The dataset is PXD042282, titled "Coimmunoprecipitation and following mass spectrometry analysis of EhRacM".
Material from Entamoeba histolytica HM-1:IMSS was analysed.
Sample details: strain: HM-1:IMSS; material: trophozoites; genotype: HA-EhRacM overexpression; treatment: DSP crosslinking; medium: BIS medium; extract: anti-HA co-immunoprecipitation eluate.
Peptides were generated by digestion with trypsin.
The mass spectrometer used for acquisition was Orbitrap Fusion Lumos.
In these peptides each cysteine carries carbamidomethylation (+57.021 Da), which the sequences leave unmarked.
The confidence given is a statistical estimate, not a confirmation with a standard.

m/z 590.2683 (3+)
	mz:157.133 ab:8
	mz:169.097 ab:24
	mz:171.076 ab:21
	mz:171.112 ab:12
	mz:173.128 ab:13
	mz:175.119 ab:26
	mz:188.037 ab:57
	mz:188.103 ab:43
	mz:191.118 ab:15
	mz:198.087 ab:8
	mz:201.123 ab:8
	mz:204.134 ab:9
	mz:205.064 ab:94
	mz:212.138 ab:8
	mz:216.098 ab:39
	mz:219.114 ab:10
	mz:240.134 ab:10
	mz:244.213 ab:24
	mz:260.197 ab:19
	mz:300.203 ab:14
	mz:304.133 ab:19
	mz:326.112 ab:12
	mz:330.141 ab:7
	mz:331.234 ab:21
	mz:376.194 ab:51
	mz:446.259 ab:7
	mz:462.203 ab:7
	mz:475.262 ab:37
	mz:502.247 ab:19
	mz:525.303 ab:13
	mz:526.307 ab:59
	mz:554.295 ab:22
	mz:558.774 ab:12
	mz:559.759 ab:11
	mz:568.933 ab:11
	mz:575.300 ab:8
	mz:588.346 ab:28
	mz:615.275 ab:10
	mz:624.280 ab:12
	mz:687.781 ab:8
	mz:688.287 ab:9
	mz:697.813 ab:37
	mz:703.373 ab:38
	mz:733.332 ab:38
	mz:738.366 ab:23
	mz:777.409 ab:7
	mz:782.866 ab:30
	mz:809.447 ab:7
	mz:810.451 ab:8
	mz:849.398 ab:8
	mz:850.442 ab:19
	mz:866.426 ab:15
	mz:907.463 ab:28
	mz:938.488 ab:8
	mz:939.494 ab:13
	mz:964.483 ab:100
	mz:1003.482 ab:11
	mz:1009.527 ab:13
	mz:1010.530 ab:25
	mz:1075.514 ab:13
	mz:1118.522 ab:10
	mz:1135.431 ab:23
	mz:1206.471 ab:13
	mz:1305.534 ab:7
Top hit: GM[+15.9949]VAFEDHQYEDALK [99%]
Backbone bonds with an ion: 12 of 14; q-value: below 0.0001; Order not shown by the fragments: G1-M2, L14-K15
Assigned peaks: {"205.064": "b2", "240.134": "b3-CH4SO", "260.197": "y2", "304.133": "b3", "331.234": "y3", "446.259": "y4", "502.247": "y8++", "559.759": "y9++", "568.933": "prec-CH4SO+++", "575.300": "y5", "615.275": "y10-H2O++", "624.280": "y10++", "697.813": "y11++", "733.332": "y12++", "738.366": "y6", "782.866": "y13++", "849.398": "y7-NH3", "866.426": "y7", "1003.482": "y8"}
Looks chimeric with: NTGGFDLVGSGR/2 at m/z 590.29, with y1 175.119, b2 216.098, b4 330.141, y4 376.194, y5 475.262, y6 588.346, y7 703.373, y8 850.442, y9 907.463, y10 964.483